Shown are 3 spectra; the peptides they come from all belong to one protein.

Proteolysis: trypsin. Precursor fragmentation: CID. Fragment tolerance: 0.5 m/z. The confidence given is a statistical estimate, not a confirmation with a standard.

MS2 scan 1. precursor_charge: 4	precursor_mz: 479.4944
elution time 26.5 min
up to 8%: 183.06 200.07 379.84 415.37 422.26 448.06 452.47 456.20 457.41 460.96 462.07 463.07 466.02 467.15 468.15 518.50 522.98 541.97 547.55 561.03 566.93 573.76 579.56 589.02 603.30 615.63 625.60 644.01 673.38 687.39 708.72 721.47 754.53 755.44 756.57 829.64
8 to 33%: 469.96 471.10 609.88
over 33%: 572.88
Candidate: AQYHEEISKPVTQEQK, high
Annotation:
* 200.07 = b2
* 415.37 = y7++
* 462.07 = b12+++
* 518.50 = y13+++
* 522.98 = y9++
* 572.88 = y14+++
* 579.56 = y10++
* 615.63 = y15+++
* 708.72 = y12++

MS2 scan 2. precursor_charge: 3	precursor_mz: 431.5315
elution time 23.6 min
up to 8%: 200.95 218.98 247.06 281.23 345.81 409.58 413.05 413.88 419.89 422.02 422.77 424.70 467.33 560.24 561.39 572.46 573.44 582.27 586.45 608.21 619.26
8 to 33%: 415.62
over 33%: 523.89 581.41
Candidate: MDLNEEEREK, high
Annotation:
* 247.06 = b2
* 467.33 = y7++
* 523.89 = y8++
* 572.46 = y9-H2O++
* 581.41 = y9++

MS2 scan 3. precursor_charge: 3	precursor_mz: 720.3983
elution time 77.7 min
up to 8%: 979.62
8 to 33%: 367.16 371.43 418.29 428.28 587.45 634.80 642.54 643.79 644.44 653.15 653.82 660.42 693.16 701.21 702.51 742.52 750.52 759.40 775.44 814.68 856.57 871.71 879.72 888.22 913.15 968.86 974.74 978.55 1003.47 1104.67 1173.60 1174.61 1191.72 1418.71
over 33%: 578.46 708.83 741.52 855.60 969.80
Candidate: IATVFQDPMTSLNPIITIGK, high
Annotation:
* 371.43 = y7++
* 418.29 = y4
* 428.28 = y8++
* 587.45 = b11-H2O++
* 644.44 = y6
* 653.15 = b12++
* 660.42 = b6
* 693.16 = y13++
* 741.52 = y7
* 742.52 = y7 iso1
* 750.52 = y14++
* 775.44 = b7
* 814.68 = y15++
* 855.60 = y8
* 856.57 = y8 iso1
* 871.71 = b16++
* 888.22 = y16++
* 913.15 = b17-H2O++
* 969.80 = b18-H2O++
* 978.55 = b18++
* 1003.47 = b9
* 1104.67 = b10
* 1173.60 = b11-H2O
* 1174.61 = b11-H2O iso1
* 1191.72 = b11
* 1418.71 = b13

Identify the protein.
Oligopeptide transport system ATP-binding protein (SAMN02745229_00300, A0A1M5QFY1, Butyrivibrio fibrisolvens).

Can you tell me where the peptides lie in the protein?
MDLNEEEREK (129-138), AQYHEEISKPVTQEQK (220-235), IATVFQDPMTSLNPIITIGK (330-349).

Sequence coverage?
8% of the sequence (46 out of 583 residues).